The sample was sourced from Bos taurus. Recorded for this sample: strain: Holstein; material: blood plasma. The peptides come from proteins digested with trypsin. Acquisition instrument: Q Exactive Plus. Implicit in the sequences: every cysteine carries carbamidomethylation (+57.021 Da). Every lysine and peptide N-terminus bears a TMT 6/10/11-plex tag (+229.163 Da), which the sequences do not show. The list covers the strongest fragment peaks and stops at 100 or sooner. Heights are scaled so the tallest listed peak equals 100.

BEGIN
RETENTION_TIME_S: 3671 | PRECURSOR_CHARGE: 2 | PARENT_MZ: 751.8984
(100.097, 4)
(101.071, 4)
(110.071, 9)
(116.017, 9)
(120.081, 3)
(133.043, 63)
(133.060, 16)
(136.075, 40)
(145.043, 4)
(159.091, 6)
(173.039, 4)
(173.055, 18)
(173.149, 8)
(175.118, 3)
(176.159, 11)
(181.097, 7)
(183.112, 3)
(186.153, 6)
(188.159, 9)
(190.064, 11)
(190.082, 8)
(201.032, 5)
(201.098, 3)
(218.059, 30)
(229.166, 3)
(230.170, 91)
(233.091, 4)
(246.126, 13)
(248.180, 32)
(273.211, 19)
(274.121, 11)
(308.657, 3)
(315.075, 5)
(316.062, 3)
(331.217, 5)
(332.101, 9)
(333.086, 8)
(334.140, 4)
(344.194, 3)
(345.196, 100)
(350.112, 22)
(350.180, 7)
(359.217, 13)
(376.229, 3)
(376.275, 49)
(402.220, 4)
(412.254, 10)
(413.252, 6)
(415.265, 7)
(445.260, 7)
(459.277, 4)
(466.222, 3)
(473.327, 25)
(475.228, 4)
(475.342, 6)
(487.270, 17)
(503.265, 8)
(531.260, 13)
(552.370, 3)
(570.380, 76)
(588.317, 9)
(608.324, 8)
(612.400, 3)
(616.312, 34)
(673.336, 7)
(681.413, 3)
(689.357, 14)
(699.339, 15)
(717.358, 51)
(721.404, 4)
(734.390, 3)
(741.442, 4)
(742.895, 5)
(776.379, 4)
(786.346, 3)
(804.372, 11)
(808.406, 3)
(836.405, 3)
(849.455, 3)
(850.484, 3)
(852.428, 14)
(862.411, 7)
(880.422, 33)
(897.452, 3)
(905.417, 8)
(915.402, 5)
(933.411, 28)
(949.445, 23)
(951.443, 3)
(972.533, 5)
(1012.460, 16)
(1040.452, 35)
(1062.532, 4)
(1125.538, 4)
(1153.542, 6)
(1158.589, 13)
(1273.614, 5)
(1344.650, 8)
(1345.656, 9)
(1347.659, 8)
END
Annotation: y1 +K at 376.275, y2 +P at 473.327, y3 +P at 570.380, y6 +WSE at 972.533, y8 +GE at 1158.589, b1 +N[+0.9840] at 345.196, b2 +G at 402.220, b3 +E at 531.260, b5 +WS at 804.372, b6 +E at 933.411, y3-H2O at 552.370, y4-H2O at 681.413, b6-H2O at 915.402, b7-H2O at 1012.460, a3 at 503.265, a5 at 776.379, a6 at 905.417, p-H2O++ at 742.895, Imm-W at 159.091, cleaved tag at 230.170
Suggested sequence: N[+0.9840]GEWSEPPK
Est. probability: 0.99
PTMs: deamidation on N1
Calculated mass: 1501.7819 Da
Precursor error: +0.3 ppm
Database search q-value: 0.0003
Residues whose order the peaks leave open: W4-S5